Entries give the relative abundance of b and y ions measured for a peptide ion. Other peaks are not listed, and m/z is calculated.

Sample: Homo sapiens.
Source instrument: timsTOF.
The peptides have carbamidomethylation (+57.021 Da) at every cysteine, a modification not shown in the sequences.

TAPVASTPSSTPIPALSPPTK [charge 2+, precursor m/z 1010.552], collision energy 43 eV
m/z 529.298 intensiteit 10000 (y(5)+)
m/z 1000.495 intensiteit 9727 (b(11)+)
m/z 440.250 intensiteit 9590 (b(5)+)
m/z 1651.890 intensiteit 8218 (y(17)+)
m/z 527.282 intensiteit 8081 (b(6)+)
m/z 628.330 intensiteit 8081 (b(7)+)
m/z 1392.773 intensiteit 7671 (y(14)+)
m/z 270.145 intensiteit 6851 (b(3)+)
m/z 1020.609 intensiteit 6577 (y(10)+)
m/z 810.472 intensiteit 5615 (y(8)+)
m/z 442.266 intensiteit 4932 (y(4)+)
m/z 1580.853 intensiteit 4795 (y(16)+)
m/z 1578.837 intensiteit 2876 (b(17)+)

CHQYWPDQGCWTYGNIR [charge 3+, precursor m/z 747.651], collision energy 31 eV
m/z 723.378 intensiteit 10000 (y(6)+)
m/z 733.828 intensiteit 6504 (y(12)++)
m/z 775.298 intensiteit 4163 (b(5)+)
m/z 666.748 intensiteit 3240 (b(10)++)
m/z 759.788 intensiteit 3091 (b(11)++)
m/z 586.733 intensiteit 3005 (b(9)++)
m/z 494.193 intensiteit 2983 (b(7)++)
m/z 920.354 intensiteit 2791 (b(14)++)
m/z 459.267 intensiteit 2661 (y(4)+)
m/z 563.759 intensiteit 2446 (y(9)++)
m/z 627.788 intensiteit 2446 (y(10)++)
m/z 622.331 intensiteit 2382 (y(5)+)
m/z 535.248 intensiteit 2318 (y(8)++)
m/z 388.153 intensiteit 2168 (b(5)++)
m/z 288.203 intensiteit 2146 (y(2)+)
m/z 810.311 intensiteit 1846 (b(12)++)
m/z 826.867 intensiteit 1846 (y(13)++)
m/z 402.246 intensiteit 1824 (y(3)+)
m/z 426.155 intensiteit 1803 (b(3)+)
m/z 455.233 intensiteit 1781 (y(7)++)
m/z 558.222 intensiteit 1696 (b(8)++)
m/z 909.458 intensiteit 1674 (y(7)+)
m/z 1126.510 intensiteit 1609 (y(9)+)
m/z 589.219 intensiteit 1545 (b(4)+)
m/z 977.375 intensiteit 1438 (b(15)++)
m/z 891.843 intensiteit 1309 (b(13)++)
m/z 1369.595 intensiteit 1266 (y(11)+)
m/z 1332.488 intensiteit 1245 (b(10)+)
m/z 436.679 intensiteit 1052 (b(6)++)
m/z 1115.436 intensiteit 1030 (b(8)+)
m/z 298.097 intensiteit 987 (b(2)+)
m/z 987.378 intensiteit 880 (b(7)+)
m/z 1069.488 intensiteit 794 (y(8)+)
m/z 1172.458 intensiteit 708 (b(9)+)

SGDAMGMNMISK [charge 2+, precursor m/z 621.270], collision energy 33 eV
m/z 331.125 intensiteit 10000 (b(4)+)
m/z 478.269 intensiteit 7100 (y(4)+)
m/z 260.088 intensiteit 6016 (b(3)+)
m/z 982.452 intensiteit 6016 (y(9)+)
m/z 780.374 intensiteit 5220 (y(7)+)
m/z 592.312 intensiteit 4856 (y(5)+)
m/z 723.353 intensiteit 4783 (y(6)+)
m/z 911.415 intensiteit 4709 (y(8)+)
m/z 1154.500 intensiteit 4204 (y(11)+)
m/z 1097.479 intensiteit 3840 (y(10)+)

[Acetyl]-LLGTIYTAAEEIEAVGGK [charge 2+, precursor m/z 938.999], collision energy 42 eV
m/z 673.388 intensiteit 10000 (y(7)+)
m/z 261.156 intensiteit 7842 (y(3)+)
m/z 1174.595 intensiteit 7598 (y(12)+)
m/z 802.430 intensiteit 7441 (y(8)+)
m/z 431.261 intensiteit 6719 (y(5)+)
m/z 540.339 intensiteit 5518 (b(5)+)
m/z 360.224 intensiteit 5200 (y(4)+)
m/z 1002.510 intensiteit 4641 (y(10)+)
m/z 703.403 intensiteit 4561 (b(6)+)
m/z 946.524 intensiteit 4480 (b(9)+)
m/z 931.473 intensiteit 4399 (y(9)+)
m/z 427.255 intensiteit 4319 (b(4)+)
m/z 804.450 intensiteit 3840 (b(7)+)
m/z 1608.812 intensiteit 3760 (y(16)+)
m/z 560.304 intensiteit 3679 (y(6)+)
m/z 1073.547 intensiteit 3601 (y(11)+)
m/z 875.487 intensiteit 3120 (b(8)+)
m/z 1075.567 intensiteit 3120 (b(10)+)
m/z 1337.658 intensiteit 3120 (y(13)+)
m/z 1450.742 intensiteit 2639 (y(14)+)

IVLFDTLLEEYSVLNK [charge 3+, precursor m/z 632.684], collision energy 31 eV
m/z 374.240 intensiteit 10000 (y(3)+)
m/z 473.308 intensiteit 4385 (y(4)+)
m/z 560.340 intensiteit 3948 (y(5)+)
m/z 723.404 intensiteit 3552 (y(6)+)
m/z 1094.573 intensiteit 3115 (y(9)+)
m/z 326.244 intensiteit 2896 (b(3)+)
m/z 689.387 intensiteit 2632 (b(6)+)
m/z 802.471 intensiteit 2632 (b(7)+)
m/z 981.489 intensiteit 2280 (y(8)+)
m/z 473.312 intensiteit 2062 (b(4)+)
m/z 852.446 intensiteit 2018 (y(7)+)
m/z 915.555 intensiteit 1842 (b(8)+)
m/z 261.156 intensiteit 1666 (y(2)+)
m/z 1044.598 intensiteit 1536 (b(9)+)

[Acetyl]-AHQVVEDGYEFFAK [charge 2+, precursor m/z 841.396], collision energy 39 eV
m/z 641.329 intensiteit 10000 (y(5)+)
m/z 365.218 intensiteit 6929 (y(3)+)
m/z 1204.552 intensiteit 6147 (y(10)+)
m/z 577.309 intensiteit 5186 (b(5)+)
m/z 1105.484 intensiteit 4495 (y(9)+)
m/z 251.114 intensiteit 3533 (b(2)+)
m/z 512.287 intensiteit 3394 (y(4)+)
m/z 861.414 intensiteit 3303 (y(7)+)
m/z 1170.506 intensiteit 3210 (b(10)+)
m/z 976.441 intensiteit 3027 (y(8)+)
m/z 478.241 intensiteit 2751 (b(4)+)
m/z 1041.464 intensiteit 2708 (b(9)+)
m/z 1431.679 intensiteit 2661 (y(12)+)
m/z 379.172 intensiteit 2432 (b(3)+)
m/z 706.352 intensiteit 2385 (b(6)+)
m/z 1303.620 intensiteit 2385 (y(11)+)
m/z 1317.575 intensiteit 2202 (b(11)+)

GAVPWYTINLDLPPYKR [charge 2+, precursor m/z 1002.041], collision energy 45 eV
m/z 1001.578 intensiteit 10000 (y(8)+)
m/z 1002.504 intensiteit 8379 (b(9)+)
m/z 888.494 intensiteit 7324 (y(7)+)
m/z 660.383 intensiteit 6270 (y(5)+)
m/z 1343.699 intensiteit 4436 (b(12)+)
m/z 674.330 intensiteit 4084 (b(6)+)
m/z 888.461 intensiteit 4084 (b(8)+)
m/z 775.377 intensiteit 3943 (b(7)+)
m/z 773.467 intensiteit 3169 (y(6)+)
m/z 1329.753 intensiteit 2465 (y(11)+)
m/z 1228.705 intensiteit 2324 (y(10)+)

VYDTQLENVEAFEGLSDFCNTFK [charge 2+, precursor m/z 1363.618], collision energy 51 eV
m/z 1018.430 intensiteit 10000 (y(8)+)
m/z 1062.510 intensiteit 6748 (b(9)+)
m/z 720.356 intensiteit 5098 (b(6)+)
m/z 479.214 intensiteit 4900 (b(4)+)
m/z 669.302 intensiteit 4800 (y(5)+)
m/z 607.272 intensiteit 4500 (b(5)+)
m/z 849.399 intensiteit 4500 (b(7)+)
m/z 294.181 intensiteit 4399 (y(2)+)
m/z 509.272 intensiteit 4351 (y(4)+)
m/z 1131.514 intensiteit 3850 (y(9)+)
m/z 1317.578 intensiteit 3750 (y(11)+)
m/z 1464.646 intensiteit 3650 (y(12)+)
m/z 931.398 intensiteit 3350 (y(7)+)
m/z 1262.590 intensiteit 3301 (b(11)+)
m/z 963.442 intensiteit 3000 (b(8)+)
m/z 1191.553 intensiteit 2849 (b(10)+)
m/z 816.371 intensiteit 2700 (y(6)+)
m/z 1595.722 intensiteit 2649 (b(14)+)
m/z 395.229 intensiteit 2250 (y(3)+)
m/z 1664.726 intensiteit 2200 (y(14)+)
m/z 1535.683 intensiteit 1899 (y(13)+)
m/z 1409.658 intensiteit 1700 (b(12)+)
m/z 1188.535 intensiteit 1550 (y(10)+)

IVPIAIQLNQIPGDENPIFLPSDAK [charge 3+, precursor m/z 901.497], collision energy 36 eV
m/z 630.346 intensiteit 10000 (y(6)+)
m/z 750.372 intensiteit 7080 (y(14)++)
m/z 1090.662 intensiteit 6406 (b(10)+)
m/z 870.944 intensiteit 5801 (y(16)++)
m/z 517.262 intensiteit 5728 (y(5)+)
m/z 494.279 intensiteit 4163 (y(9)++)
m/z 701.846 intensiteit 3701 (y(13)++)
m/z 607.418 intensiteit 3486 (b(6)+)
m/z 806.914 intensiteit 3381 (y(15)++)
m/z 1402.685 intensiteit 2988 (y(13)+)
m/z 962.603 intensiteit 2812 (b(9)+)
m/z 1101.594 intensiteit 2705 (y(10)+)
m/z 420.209 intensiteit 2598 (y(4)+)
m/z 1245.666 intensiteit 2598 (y(23)++)
m/z 777.414 intensiteit 2563 (y(7)+)
m/z 848.560 intensiteit 2527 (b(8)+)
m/z 1499.738 intensiteit 2491 (y(14)+)
m/z 1601.890 intensiteit 2419 (b(15)+)
m/z 1203.746 intensiteit 2313 (b(11)+)
m/z 987.551 intensiteit 2242 (y(9)+)
m/z 1140.597 intensiteit 2242 (y(21)++)
m/z 389.211 intensiteit 2100 (y(7)++)
m/z 310.213 intensiteit 1993 (b(3)+)
m/z 494.334 intensiteit 1780 (b(5)+)
m/z 735.476 intensiteit 1780 (b(7)+)
m/z 551.301 intensiteit 1708 (y(10)++)
m/z 890.498 intensiteit 890 (y(8)+)